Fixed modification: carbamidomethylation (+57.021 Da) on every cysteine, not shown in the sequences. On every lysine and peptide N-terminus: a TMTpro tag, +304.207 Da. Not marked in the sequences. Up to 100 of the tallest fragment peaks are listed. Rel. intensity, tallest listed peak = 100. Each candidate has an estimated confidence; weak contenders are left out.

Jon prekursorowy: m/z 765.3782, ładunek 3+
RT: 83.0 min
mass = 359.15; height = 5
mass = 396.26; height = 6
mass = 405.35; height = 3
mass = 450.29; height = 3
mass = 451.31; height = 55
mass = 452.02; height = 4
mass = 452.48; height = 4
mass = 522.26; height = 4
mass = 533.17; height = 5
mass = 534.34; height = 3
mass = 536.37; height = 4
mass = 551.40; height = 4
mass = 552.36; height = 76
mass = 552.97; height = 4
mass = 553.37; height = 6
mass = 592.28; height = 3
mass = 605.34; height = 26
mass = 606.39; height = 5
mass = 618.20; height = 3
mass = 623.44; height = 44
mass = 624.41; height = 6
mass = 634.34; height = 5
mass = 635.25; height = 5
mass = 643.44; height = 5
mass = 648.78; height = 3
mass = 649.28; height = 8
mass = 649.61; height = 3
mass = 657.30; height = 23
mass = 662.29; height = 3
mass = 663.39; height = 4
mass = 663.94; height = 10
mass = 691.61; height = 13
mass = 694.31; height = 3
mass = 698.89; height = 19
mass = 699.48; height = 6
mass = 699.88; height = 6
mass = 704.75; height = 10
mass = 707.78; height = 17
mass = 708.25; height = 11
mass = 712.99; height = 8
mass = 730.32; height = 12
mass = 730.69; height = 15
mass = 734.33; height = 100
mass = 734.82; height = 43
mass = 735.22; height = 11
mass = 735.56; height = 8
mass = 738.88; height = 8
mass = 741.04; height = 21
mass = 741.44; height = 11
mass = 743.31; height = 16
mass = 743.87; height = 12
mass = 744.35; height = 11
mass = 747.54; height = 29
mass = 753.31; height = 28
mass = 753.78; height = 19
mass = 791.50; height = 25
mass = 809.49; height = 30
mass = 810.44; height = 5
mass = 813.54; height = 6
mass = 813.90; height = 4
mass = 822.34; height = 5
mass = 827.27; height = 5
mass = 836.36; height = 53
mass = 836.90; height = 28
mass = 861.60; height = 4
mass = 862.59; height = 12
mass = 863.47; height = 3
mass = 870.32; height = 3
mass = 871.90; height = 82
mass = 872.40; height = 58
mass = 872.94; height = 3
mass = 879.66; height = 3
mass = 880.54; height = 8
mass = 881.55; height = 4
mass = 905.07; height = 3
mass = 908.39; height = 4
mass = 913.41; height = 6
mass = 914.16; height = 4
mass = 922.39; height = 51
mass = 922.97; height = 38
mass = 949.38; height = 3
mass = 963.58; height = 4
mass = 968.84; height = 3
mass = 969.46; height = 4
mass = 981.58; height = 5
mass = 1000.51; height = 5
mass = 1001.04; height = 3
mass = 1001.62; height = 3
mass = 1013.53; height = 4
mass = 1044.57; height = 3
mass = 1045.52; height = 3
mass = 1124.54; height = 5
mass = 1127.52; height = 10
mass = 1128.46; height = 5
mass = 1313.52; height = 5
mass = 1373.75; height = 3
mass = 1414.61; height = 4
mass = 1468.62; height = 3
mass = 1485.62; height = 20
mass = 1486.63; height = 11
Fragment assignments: 734.33 -> b10-H2O++; 871.90 -> b12++; 552.36 -> y2+; 451.31 -> y1+; 836.36 -> b11++; 922.39 -> b13++; 623.44 -> y3+; 809.49 -> y4+; 605.34 -> y3-H2O+; 791.50 -> y4-H2O+; 657.30 -> b8++; 1485.62 -> b10+; 698.89 -> b9-H2O++; 707.78 -> b9++; 743.31 -> b10++; 1486.63 -> b10+ isotope; 741.44 -> a4+; 1127.52 -> b7+; 880.54 -> y5+; 624.41 -> y3+ isotope; 1313.52 -> b8+; 981.58 -> y6+; 810.44 -> y4+ isotope; 1128.46 -> b7+ isotope; 881.55 -> y5+ isotope; 1414.61 -> b9+; 1013.53 -> b6+; 963.58 -> y6-H2O+; 1468.62 -> b10-NH3+
ID: ADDYDENWTAWATK (confident)
Mods: only the fixed ones
Theoretical neutral mass: 2293.1148 Da
Order not fixed by the main ion series: A1-E6

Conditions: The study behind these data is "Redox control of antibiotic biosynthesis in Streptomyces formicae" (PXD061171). Species of origin: Streptomyces formicae. Sample details: material: whole-cell biomass; medium: SFM agar; time: 5 days growth. Proteins were cut into peptides with trypsin. Instrument and fragmentation method: Orbitrap Eclipse, CID. Fragments were measured at unit resolution, so match them within 0.5 m/z.